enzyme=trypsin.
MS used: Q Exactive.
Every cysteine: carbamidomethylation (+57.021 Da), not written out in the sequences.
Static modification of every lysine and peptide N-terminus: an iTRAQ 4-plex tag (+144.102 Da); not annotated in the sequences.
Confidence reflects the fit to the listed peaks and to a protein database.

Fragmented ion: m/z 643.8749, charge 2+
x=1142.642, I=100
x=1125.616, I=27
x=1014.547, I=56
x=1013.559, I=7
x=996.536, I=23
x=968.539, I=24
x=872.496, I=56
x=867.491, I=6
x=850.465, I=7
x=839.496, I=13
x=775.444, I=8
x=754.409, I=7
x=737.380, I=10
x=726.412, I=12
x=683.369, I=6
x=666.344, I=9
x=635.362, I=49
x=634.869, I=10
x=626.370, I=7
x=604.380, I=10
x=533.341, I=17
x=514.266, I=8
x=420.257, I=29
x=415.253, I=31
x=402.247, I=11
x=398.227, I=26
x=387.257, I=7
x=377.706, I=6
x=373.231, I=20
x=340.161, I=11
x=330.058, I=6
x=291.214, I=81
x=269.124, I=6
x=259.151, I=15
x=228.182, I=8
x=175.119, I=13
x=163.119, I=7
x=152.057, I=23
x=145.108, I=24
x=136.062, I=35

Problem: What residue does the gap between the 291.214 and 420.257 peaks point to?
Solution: The distance between the peaks is 129.043, which fits the residue mass of glutamate (E), 129.043.

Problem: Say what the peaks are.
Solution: whole tag = 145.108 | b1 = 259.151 | internal PGN = 269.124 | y1 = 291.214 | internal PGNA = 340.161 | b6++ = 377.706 | a2 = 387.257 | b2-NH3 = 398.227 | y2-H2O = 402.247 | b2 = 415.253 | y2 = 420.257 | y3 = 533.341 | y4 = 604.380 | prec-H2O++ = 634.869 | prec-NH3++ = 635.362 | b5-NH3 = 666.344 | b5 = 683.369 | a6 = 726.412 | b6-NH3 = 737.380 | b6 = 754.409 | y6 = 775.444 | a7 = 839.496 | b7-NH3 = 850.465 | b7 = 867.491 | y7 = 872.496 | a8 = 968.539 | b8 = 996.536

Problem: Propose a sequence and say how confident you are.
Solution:
#1 NRPGNALEK [99%]

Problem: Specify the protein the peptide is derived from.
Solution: Cytochrome b-c1 complex subunit 1, mitochondrial (Uqcrc1, Q9CZ13), residues 103 to 111.

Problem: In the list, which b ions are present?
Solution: b1, b2, b5, b6, b7 and b8.